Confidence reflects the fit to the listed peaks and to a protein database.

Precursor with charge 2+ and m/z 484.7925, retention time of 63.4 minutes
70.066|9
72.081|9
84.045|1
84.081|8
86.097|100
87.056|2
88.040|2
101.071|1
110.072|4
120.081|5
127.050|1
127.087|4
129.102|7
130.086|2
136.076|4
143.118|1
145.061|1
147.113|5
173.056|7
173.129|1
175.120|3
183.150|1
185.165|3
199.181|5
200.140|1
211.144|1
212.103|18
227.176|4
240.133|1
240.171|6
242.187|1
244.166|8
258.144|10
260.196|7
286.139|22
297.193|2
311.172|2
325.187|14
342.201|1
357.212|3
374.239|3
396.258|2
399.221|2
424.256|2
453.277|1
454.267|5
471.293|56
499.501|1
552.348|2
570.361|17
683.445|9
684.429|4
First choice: DGLLVPNIK, almost certain, 99%
Modified residues: none; Calculated mass: 967.5702 Da; Precursor error: +0.2 ppm; Matched intensity: 84%; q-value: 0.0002; Neutral mass: 967.570 Da; Order not shown by the fragments: D1-G2
Peak labels: {"86.097": "imm(L/I)", "471.293": "y4", "286.139": "b3", "212.103": "internal PN", "570.361": "y5", "325.187": "internal PNI", "258.144": "a3", "70.066": "imm(P)", "72.081": "imm(V)", "683.445": "y6", "84.081": "imm(K-17)", "129.102": "y1-18", "260.196": "y2", "173.056": "b2", "199.181": "internal LL-28", "147.113": "y1", "454.267": "y4-17", "227.176": "internal LL", "357.212": "y3-17", "374.239": "y3", "399.221": "b4", "311.172": "internal VPN", "130.086": "y1-17", "87.056": "imm(N)", "424.256": "internal LVPN", "88.040": "a1", "242.187": "y2-18", "145.061": "a2"}

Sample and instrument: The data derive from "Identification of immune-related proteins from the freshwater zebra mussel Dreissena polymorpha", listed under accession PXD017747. Source species: Dreissena polymorpha. Protease used: trypsin. Acquired on Q Exactive HF.